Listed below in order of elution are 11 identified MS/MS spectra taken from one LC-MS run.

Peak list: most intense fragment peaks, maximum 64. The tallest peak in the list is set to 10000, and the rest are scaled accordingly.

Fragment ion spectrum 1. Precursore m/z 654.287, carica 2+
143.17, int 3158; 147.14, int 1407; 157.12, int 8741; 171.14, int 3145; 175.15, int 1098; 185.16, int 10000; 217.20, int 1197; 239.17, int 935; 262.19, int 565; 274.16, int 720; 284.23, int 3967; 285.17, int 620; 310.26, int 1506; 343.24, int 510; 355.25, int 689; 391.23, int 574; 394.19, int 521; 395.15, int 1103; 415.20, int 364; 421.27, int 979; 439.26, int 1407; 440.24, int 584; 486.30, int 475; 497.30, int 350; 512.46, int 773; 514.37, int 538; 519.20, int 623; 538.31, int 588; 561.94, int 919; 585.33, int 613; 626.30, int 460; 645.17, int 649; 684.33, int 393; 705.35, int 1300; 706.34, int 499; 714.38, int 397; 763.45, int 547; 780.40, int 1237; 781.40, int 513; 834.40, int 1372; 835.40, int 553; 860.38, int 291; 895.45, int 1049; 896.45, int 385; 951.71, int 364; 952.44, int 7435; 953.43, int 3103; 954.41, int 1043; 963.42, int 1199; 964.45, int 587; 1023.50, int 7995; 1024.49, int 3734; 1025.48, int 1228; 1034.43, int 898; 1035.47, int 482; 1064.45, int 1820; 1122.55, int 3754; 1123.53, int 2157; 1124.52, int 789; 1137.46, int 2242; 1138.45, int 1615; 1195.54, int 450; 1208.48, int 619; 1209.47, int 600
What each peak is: 175.15 [y1 +R] | 262.19 [y2 +S] | 391.23 [y3 +E] | 519.20 [y4 +Q] | 705.35 [y5 +W] | 834.40 [y6 +E] | 963.42 [y7 +E] | 1034.43 [y8 +A] | 1137.46 [y9 +C] | 1208.48 [y10 +A] | 171.14 [b2 +VA] | 274.16 [b3 +C] | 157.12 [y1-H2O] | 585.33 [b6-H2O] | 143.17 [a2] | 706.34 [y5 iso1] | 835.40 [y6 iso1] | 964.45 [y7 iso1] | 1035.47 [y8 iso1] | 1138.45 [y9 iso1]
Likeliest peptide: VACAEEWQESR
Match confidence: 90%

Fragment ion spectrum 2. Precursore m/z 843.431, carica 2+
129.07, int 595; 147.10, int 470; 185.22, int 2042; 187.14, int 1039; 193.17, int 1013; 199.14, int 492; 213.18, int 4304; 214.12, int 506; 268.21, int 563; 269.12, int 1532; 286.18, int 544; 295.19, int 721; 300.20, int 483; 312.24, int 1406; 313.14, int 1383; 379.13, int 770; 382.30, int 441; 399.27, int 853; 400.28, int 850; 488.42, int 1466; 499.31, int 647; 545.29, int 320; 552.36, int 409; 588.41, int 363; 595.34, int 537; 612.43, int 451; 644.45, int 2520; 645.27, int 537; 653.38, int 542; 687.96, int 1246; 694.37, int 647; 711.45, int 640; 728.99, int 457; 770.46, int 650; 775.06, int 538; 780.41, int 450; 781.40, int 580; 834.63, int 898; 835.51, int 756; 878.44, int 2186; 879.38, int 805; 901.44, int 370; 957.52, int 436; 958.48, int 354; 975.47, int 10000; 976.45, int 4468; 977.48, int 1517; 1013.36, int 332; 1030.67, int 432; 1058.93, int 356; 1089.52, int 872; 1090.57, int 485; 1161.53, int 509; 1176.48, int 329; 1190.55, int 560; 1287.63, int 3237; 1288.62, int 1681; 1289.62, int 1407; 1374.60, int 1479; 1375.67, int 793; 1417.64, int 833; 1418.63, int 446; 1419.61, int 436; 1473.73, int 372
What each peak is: 147.10 [y1 +K] | 552.36 [y5] | 653.38 [y6 +T] | 781.40 [y8 +GA] | 878.44 [y9 +P] | 975.47 [y10 +P] | 488.42 [y10^2] | 1089.52 [y11 +N] | 545.29 [y11^2] | 1190.55 [y12 +T] | 1287.63 [y13 +P] | 644.45 [y13^2] | 1374.60 [y14 +S] | 687.96 [y14^2] | 1473.73 [y15 +V] | 213.18 [b2 +VL] | 312.24 [b3 +V] | 399.27 [b4 +S] | 711.45 [b7 +PTN] | 129.07 [y1-H2O] | 957.52 [y10-H2O] | 295.19 [b3-NH3] | 694.37 [b7-NH3] | 185.22 [a2] | 780.41 [a8] | 834.63 [precursor-H2O^2] | 879.38 [y9 iso1] | 976.45 [y10 iso1] | 1090.57 [y11 iso1] | 1288.62 [y13 iso1] | 1375.67 [y14 iso1]
Likeliest peptide: VLVSPTNPPGATSSCQK
Match confidence: 90%

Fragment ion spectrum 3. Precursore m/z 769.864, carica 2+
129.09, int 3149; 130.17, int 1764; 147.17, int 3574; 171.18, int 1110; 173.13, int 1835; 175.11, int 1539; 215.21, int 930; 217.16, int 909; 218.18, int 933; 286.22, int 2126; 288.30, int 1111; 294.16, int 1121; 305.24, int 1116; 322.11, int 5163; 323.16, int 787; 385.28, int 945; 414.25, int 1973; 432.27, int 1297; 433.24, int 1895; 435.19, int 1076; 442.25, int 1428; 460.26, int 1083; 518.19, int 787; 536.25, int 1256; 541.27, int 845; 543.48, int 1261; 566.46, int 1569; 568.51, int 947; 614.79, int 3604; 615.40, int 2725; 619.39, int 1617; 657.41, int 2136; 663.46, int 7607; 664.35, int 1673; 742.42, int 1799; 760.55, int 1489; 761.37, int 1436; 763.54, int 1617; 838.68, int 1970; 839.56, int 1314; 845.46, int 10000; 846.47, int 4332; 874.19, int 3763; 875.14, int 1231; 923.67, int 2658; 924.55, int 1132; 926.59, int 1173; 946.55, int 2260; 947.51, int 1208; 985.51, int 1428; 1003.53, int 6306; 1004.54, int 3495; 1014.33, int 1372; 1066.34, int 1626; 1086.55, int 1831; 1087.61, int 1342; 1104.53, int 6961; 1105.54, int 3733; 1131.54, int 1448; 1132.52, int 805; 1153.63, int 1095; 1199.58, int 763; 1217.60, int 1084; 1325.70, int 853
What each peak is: 147.17 [y1 +K] | 218.18 [y2 +A] | 305.24 [y3 +S] | 433.24 [y4 +Q] | 619.39 [y6 +SV] | 845.46 [y8 +PE] | 946.55 [y9 +T] | 1003.53 [y10 +G] | 1104.53 [y11 +T] | 1217.60 [y12 +L] | 322.11 [b3 +SCM] | 435.19 [b4 +L] | 536.25 [b5 +T] | 129.09 [y1-H2O] | 985.51 [y10-H2O] | 1086.55 [y11-H2O] | 1199.58 [y12-H2O] | 173.13 [b2-H2O] | 518.19 [b5-H2O] | 294.16 [a3] | 846.47 [y8 iso1] | 947.51 [y9 iso1] | 1004.54 [y10 iso1] | 1087.61 [y11-H2O iso1] | 1105.54 [y11 iso1]
Likeliest peptide: SCMLTGTPESVQSAK
Match confidence: 90%

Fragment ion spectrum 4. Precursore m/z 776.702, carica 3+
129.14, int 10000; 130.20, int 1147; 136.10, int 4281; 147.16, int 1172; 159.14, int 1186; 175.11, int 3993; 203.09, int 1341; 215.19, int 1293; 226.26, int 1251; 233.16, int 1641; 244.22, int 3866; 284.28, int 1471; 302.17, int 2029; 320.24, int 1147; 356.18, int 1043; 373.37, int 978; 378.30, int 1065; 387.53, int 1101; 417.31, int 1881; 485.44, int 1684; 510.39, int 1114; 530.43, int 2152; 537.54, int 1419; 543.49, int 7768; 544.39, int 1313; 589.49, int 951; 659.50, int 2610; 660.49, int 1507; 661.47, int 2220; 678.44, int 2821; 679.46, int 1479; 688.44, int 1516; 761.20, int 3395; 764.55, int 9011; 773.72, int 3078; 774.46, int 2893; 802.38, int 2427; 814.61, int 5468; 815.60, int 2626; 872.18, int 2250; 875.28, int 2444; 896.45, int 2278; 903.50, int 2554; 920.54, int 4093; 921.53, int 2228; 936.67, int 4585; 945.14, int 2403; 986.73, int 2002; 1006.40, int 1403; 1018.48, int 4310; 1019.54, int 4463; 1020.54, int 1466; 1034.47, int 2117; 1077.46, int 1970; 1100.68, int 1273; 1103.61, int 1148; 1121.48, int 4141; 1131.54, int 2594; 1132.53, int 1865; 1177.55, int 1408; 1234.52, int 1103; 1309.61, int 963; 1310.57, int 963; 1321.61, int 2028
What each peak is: 147.16 [y1 +K] | 244.22 [y2 +P] | 678.44 [y6] | 920.54 [y8 +NQ] | 1019.54 [y9 +V] | 510.39 [y9^2] | 1177.55 [y11 +SA] | 589.49 [y11^2] | 543.49 [y15^3] | 1100.68 [y19^2] | 1309.61 [b11] | 129.14 [y1-H2O] | 226.26 [y2-H2O] | 661.47 [y6-NH3] | 903.50 [y8-NH3] | 936.67 [y17-H2O^2] | 814.61 [b6 or y15^2] | 136.10 [Imm-Y] | 679.46 [y6 iso1] | 921.53 [y8 iso1] | 1020.54 [y9 iso1] | 1310.57 [b11 iso1]
Likeliest peptide: KYFDFLSSYSAVNQGHCHPK
Match confidence: 90%

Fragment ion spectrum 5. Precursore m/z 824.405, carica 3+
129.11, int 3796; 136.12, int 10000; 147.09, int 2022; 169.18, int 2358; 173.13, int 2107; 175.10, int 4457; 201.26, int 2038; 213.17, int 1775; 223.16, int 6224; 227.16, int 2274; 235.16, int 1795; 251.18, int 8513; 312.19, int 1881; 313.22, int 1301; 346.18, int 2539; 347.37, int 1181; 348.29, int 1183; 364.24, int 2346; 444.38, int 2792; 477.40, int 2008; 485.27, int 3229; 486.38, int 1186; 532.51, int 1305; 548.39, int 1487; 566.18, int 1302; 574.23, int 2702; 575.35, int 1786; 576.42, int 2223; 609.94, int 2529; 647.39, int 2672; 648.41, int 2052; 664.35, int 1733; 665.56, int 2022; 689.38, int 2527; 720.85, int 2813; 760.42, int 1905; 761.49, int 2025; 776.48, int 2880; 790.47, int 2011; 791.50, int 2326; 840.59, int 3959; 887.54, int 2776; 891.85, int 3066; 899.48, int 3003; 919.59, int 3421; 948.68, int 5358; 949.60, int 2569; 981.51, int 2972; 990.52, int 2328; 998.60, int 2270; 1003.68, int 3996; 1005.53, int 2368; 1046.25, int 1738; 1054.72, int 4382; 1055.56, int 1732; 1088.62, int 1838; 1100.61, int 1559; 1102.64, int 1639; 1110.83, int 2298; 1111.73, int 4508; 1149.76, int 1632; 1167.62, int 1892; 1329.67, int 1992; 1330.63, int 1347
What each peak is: 175.10 [y1 +R] | 312.19 [y2 +H] | 574.23 [y4 +YV] | 689.38 [y5 +D] | 981.51 [y7 +YE] | 1329.67 [y10 +PNH] | 665.56 [y10^2] | 760.42 [y12^2 +SC] | 948.68 [y15^2 +VNY] | 1054.72 [y17^2 +LV] | 1167.62 [y19^2 +LI] | 251.18 [b2 +HL] | 364.24 [b3 +I] | 477.40 [b4 +L] | 576.42 [b5 +V] | 891.85 [b15^2] | 720.85 [b18^3 +DYV] | 1100.61 [y8-H2O] | 346.18 [b3-H2O] | 223.16 [a2] | 548.39 [a5] | 761.49 [a7] | 136.12 [Imm-Y] | 1330.63 [y10 iso1]
Likeliest peptide: HLILVVNYSCPNHYEDYVHR
Match confidence: 90%

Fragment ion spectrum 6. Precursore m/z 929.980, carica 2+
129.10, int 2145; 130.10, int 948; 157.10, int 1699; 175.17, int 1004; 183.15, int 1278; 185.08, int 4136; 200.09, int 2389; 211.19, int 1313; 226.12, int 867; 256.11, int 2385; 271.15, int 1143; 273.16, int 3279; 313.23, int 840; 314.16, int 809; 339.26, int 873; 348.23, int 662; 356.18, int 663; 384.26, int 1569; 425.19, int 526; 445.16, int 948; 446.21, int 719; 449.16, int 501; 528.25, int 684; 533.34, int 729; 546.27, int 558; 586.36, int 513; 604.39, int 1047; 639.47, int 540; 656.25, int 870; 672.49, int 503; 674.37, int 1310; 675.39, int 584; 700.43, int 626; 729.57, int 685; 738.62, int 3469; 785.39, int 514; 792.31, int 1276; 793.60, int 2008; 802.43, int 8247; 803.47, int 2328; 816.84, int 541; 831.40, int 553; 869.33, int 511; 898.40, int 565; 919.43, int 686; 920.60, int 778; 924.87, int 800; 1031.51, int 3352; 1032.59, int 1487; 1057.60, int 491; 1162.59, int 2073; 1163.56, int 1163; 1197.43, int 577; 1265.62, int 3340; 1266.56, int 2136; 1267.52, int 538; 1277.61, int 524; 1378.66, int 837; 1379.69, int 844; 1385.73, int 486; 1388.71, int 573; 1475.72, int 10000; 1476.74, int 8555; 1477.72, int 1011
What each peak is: 175.17 [y1 +R] | 446.21 [y4 +GTL] | 533.34 [y5 +S] | 604.39 [y6 +A] | 802.43 [y8 +PT] | 1031.51 [y10 +TQ] | 1162.59 [y11 +M] | 1265.62 [y12 +C] | 1378.66 [y13 +L] | 1475.72 [y14 +P] | 738.62 [y14^2] | 185.08 [b2 +LA] | 256.11 [b3 +A] | 384.26 [b4 +Q] | 1057.60 [b10] | 271.15 [y2-NH3] | 586.36 [y6-H2O] | 785.39 [y8-NH3] | 793.60 [y15-H2O^2] | 356.18 [a4] | 1385.73 [a14] | 157.10 [a2 or y1-H2O] | 803.47 [y8 iso1] | 1032.59 [y10 iso1] | 1163.56 [y11 iso1] | 1266.56 [y12 iso1] | 1379.69 [y13 iso1] | 1476.74 [y14 iso1]
Likeliest peptide: LAAQPLCMTQPTASGTLR
Match confidence: 90%

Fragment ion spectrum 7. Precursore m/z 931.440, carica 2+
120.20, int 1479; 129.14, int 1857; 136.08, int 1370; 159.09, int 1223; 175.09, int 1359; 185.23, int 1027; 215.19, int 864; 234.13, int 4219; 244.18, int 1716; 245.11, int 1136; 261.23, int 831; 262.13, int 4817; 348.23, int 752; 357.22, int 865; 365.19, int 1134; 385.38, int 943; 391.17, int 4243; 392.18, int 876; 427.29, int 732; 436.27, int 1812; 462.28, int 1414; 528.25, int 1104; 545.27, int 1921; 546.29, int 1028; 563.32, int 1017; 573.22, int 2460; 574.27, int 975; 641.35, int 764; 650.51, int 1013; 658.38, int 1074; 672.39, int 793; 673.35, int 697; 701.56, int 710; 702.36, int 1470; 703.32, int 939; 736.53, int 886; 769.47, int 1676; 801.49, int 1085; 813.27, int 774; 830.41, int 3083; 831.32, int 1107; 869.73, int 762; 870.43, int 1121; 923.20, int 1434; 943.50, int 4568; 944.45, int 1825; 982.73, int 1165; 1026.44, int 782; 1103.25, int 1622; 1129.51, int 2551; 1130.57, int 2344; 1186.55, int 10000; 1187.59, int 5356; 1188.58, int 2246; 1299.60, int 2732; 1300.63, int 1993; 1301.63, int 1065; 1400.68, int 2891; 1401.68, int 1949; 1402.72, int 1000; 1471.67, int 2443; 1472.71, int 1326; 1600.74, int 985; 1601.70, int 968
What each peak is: 175.09 [y1 +R] | 365.19 [y3 +CS] | 436.27 [y4 +A] | 573.22 [y5 +H] | 702.36 [y6 +E] | 830.41 [y7 +Q] | 943.50 [y8 +L] | 1129.51 [y9 +W] | 1186.55 [y10 +G] | 1299.60 [y11 +L] | 650.51 [y11^2] | 1400.68 [y12 +T] | 1471.67 [y13 +A] | 736.53 [y13^2] | 391.17 [b3 +NFE] | 462.28 [b4 +A] | 563.32 [b5 +T] | 348.23 [y3-NH3] | 813.27 [y7-NH3] | 641.35 [y11-H2O^2] | 545.27 [b5-H2O] | 658.38 [b6-H2O] | 234.13 [a2] | 244.18 [y2-H2O or b2-H2O] | 262.13 [y2 or b2] | 1600.74 [y14 or b14] | 120.20 [Imm-F] | 159.09 [Imm-W] | 392.18 [b3 iso1] | 574.27 [y5 iso1] | 831.32 [y7 iso1] | 944.45 [y8 iso1] | 1187.59 [y10 iso1] | 1300.63 [y11 iso1] | 1401.68 [y12 iso1] | 1472.71 [y13 iso1]
Likeliest peptide: NFEATLGWLQEHACSR
Match confidence: 90%

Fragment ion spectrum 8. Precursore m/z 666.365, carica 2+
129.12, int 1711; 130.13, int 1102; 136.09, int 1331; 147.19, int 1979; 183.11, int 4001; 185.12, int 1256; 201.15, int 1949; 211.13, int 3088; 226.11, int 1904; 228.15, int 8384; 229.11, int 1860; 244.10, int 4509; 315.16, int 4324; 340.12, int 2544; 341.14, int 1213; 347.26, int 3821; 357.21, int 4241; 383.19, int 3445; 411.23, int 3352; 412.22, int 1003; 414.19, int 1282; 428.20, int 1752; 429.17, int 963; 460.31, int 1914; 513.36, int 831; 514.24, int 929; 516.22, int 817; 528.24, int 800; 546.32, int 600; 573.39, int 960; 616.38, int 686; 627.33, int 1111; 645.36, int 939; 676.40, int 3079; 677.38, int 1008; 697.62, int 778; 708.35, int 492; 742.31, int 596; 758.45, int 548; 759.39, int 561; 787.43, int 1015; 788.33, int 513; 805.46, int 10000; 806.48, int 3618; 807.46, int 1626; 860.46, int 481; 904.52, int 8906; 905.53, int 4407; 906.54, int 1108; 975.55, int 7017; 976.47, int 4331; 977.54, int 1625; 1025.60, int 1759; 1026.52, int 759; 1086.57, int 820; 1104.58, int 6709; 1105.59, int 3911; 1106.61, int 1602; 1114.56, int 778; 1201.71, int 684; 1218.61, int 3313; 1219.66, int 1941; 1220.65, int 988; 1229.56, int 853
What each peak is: 147.19 [y1 +K] | 347.26 [y3 +SL] | 460.31 [y4 +L] | 573.39 [y5 +L] | 676.40 [y6 +C] | 805.46 [y7 +E] | 904.52 [y8 +V] | 975.55 [y9 +A] | 1104.58 [y10 +E] | 1218.61 [y11 +N] | 228.15 [b2 +IN] | 357.21 [b3 +E] | 428.20 [b4 +A] | 759.39 [b7 +VEC] | 129.12 [y1-H2O] | 787.43 [y7-H2O] | 1086.57 [y10-H2O] | 1201.71 [y11-NH3] | 211.13 [b2-NH3] | 340.12 [b3-NH3] | 411.23 [b4-NH3] | 742.31 [b7-NH3] | 412.22 [b4-NH3 iso1] | 677.38 [y6 iso1] | 806.48 [y7 iso1] | 905.53 [y8 iso1] | 976.47 [y9 iso1] | 1105.59 [y10 iso1] | 1219.66 [y11 iso1]
Likeliest peptide: INEAVECLLSLK
Match confidence: 90%

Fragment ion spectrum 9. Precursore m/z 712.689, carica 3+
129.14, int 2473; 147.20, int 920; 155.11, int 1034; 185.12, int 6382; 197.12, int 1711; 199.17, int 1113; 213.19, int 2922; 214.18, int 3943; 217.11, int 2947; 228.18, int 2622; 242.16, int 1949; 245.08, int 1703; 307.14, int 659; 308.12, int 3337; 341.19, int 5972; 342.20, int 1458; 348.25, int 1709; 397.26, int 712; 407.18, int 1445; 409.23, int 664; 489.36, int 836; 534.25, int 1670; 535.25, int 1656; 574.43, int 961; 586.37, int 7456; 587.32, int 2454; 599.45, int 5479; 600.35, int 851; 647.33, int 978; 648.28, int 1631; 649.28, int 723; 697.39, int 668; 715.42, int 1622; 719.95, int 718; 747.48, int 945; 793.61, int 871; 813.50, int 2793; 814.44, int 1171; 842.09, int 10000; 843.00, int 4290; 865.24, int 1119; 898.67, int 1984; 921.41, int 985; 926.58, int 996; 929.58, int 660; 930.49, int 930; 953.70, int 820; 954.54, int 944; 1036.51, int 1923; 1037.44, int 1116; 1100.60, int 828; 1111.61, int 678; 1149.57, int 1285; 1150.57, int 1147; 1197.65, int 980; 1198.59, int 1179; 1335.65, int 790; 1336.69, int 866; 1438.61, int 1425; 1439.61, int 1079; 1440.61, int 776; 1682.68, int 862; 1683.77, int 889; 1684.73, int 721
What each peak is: 147.20 [y1 +K] | 574.43 [y4 +WIK] | 921.41 [y7 +CED] | 1036.51 [y8 +D] | 1149.57 [y9 +I] | 1335.65 [y11 +GE] | 1438.61 [y12 +C] | 719.95 [y12^2] | 793.61 [y13^2 +F] | 1682.68 [y14 +P] | 842.09 [y14^2] | 898.67 [y15^2 +I] | 213.19 [b2 +IV] | 341.19 [b3 +Q] | 1100.60 [b10] | 129.14 [y1-H2O] | 953.70 [y16-H2O^2] | 534.25 [b5-NH3] | 1197.65 [b11-H2O] | 715.42 [b13-H2O^2] | 185.12 [a2] | 599.45 [y15^3 or b11-H2O^2] | 1037.44 [y8 iso1] | 1150.57 [y9 iso1] | 1439.61 [y12 iso1] | 1683.77 [y14 iso1]
Likeliest peptide: IVQIPFCGEIDCEDWIKK
Match confidence: 90%

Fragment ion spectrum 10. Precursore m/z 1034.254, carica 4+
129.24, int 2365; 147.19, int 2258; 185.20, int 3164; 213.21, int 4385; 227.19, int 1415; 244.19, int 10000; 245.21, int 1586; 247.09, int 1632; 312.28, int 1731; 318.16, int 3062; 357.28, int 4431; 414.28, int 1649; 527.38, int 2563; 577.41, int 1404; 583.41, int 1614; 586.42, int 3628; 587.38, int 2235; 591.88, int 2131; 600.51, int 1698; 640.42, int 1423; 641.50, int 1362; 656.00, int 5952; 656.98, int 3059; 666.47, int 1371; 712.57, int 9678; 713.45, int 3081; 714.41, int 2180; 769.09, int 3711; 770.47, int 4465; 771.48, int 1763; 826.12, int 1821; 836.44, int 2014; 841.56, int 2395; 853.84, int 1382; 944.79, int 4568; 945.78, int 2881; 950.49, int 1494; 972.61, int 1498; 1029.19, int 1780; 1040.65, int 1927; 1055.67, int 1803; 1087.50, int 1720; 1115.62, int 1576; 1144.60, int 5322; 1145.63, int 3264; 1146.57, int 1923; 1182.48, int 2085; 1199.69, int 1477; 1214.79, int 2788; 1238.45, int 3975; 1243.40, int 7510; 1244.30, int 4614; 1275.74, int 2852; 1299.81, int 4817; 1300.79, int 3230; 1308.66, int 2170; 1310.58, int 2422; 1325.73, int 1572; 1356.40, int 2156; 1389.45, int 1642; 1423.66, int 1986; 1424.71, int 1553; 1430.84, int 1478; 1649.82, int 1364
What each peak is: 147.19 [y1 +K] | 244.19 [y2 +P] | 357.28 [y3 +L] | 713.45 [y6 +QEV] | 770.47 [y7 +G] | 841.56 [y8 +A] | 972.61 [y9 +M] | 1087.50 [y10 +D] | 1144.60 [y11 +G] | 1214.79 [y23^2] | 1243.40 [y24^2 +G] | 1299.81 [y25^2 +L] | 1356.40 [y26^2 +L] | 414.28 [b3 +RQE] | 577.41 [b4 +Y] | 836.44 [b6 +MQ] | 950.49 [b7 +N] | 527.38 [b8^2 +C] | 1182.48 [b9 +E] | 591.88 [b9^2] | 1310.58 [b10 +Q] | 656.00 [b10^2] | 1423.66 [b11 +L] | 712.57 [b11^2] | 769.09 [b12^2 +L] | 853.84 [b14^2 +LG] | 1040.65 [b18^2] | 227.19 [y2-NH3] | 1649.82 [b13 or y31^2] | 771.48 [y7 iso1] | 1145.63 [y11 iso1] | 1424.71 [b11 iso1]
Likeliest peptide: RQEYMQNCEQLLLGSSQAFQHVGQTLGDMAGQEVLPK
Match confidence: 90%

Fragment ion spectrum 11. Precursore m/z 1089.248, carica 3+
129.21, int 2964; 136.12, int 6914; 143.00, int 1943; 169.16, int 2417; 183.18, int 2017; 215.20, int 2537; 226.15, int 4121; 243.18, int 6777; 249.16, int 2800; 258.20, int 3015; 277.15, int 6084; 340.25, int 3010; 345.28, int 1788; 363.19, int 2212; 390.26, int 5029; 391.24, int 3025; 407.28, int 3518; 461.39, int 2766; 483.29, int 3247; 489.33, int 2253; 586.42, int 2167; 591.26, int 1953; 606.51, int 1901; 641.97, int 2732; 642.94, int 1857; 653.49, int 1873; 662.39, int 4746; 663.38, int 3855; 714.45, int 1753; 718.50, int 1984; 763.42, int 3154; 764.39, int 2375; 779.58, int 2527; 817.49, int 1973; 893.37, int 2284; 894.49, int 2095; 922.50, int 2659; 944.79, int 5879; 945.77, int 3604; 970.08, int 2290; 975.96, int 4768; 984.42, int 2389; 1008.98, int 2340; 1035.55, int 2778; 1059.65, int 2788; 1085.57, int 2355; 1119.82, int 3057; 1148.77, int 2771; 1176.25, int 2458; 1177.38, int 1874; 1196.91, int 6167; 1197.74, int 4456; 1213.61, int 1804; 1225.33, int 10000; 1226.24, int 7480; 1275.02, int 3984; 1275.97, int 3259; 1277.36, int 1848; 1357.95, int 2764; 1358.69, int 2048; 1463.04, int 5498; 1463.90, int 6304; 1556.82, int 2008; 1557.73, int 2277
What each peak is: 258.20 [y3 +PAA] | 483.29 [y5 +PK] | 653.49 [y7 +GL] | 922.50 [y10 +GPD] | 1035.55 [y11 +L] | 1148.77 [y12 +L] | 1556.82 [y16] | 714.45 [y21^3] | 1119.82 [y22^2 +P] | 1196.91 [y24^2 +PG] | 1225.33 [y25^2 +G] | 1275.02 [y26^2 +V] | 277.15 [b2 +YI] | 390.26 [b3 +I] | 489.33 [b4 +V] | 718.50 [b6 +TQ] | 817.49 [b7 +V] | 1059.65 [b20^2] | 143.00 [y2-H2O] | 249.16 [a2] | 461.39 [a4] | 136.12 [Imm-Y] | 1557.73 [y16 iso1]
Likeliest peptide: YIIVTQVGPGPQILDDPCAHLLGPDGLPKPAA
Match confidence: 90%

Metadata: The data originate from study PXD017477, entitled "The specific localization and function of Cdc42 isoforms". The material is from Homo sapiens. GFP-Trap pull-down from transfected HEK cell lysates, on-bead trypsin/LysC digestion, C18 StageTip desalting; nanoLC C18 50 cm, 100 min gradient, Orbitrap Fusion with HCD and ion-trap MS/MS; Sequest HT/Proteome Discoverer search results (.msf). Sample conditions: strain: HEK; material: cell lysate; extract: GFP-Trap immunoprecipitation, on-bead trypsin/LysC digest; time: 2 days after transfection. Digestion: trypsin. Fragmentation by HCD; spectra measured on Orbitrap Fusion. Fragment m/z values are accurate only to about 0.5.